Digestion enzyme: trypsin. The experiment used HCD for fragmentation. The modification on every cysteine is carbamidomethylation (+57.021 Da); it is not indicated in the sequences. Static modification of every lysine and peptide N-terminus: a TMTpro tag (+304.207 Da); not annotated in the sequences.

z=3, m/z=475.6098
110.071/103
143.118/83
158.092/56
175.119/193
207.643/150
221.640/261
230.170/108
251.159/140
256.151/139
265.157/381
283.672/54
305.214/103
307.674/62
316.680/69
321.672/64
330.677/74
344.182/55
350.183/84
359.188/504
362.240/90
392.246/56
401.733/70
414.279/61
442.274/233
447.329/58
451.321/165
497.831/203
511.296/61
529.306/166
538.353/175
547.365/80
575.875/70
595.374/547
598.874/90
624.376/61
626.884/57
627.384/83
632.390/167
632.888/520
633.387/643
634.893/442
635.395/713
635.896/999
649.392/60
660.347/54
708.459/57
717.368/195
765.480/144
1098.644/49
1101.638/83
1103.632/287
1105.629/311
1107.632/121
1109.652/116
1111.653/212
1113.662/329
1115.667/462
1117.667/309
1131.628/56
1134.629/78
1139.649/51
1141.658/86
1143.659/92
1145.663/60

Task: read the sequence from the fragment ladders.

The precursor's neutral mass is 1423.808 Da, given m/z 475.6098 and charge 3+.

The y ions, taken from the C-terminus, build up from water plus a proton (19.018):
y1 451.321: +432.303 = K(+304.21)
y2 538.353: +87.032 = S
y3 595.374: +57.021 = G
y4 708.459: +113.085 = L/I
y5 765.480: +57.021 = G
Beyond the last y ion, up to the whole peptide (MH+): 659.33 = an open gap

b ladder, starting at 1.007 for a proton, read from the N-terminus:
b1 442.274: +441.267 = H with the terminal +304.21
b2 529.306: +87.032 = S
b3 660.347: +131.041 = M
b4 717.368: +57.021 = G

The matching peptide is HSMGLGSK; 1423.810 Da is its calculated mass. The mass differences alone cannot distinguish L from I.

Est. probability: 99%
Peak assignments:
y3+ 595.374
b4++ 359.188
b2++ 265.157
b1++ 221.640
b1+ 442.274
b4+ 717.368
y2+ 538.353
b2+ 529.306
y1+ 451.321
y5+ 765.480
b2-H2O++ 256.151
immonium H 110.071
tag ion 305.214
b4-H2O++ 350.183
b3++ 330.677
b3-H2O++ 321.672
b2-H2O+ 511.296
a1+ 414.279
y4+ 708.459
b3+ 660.347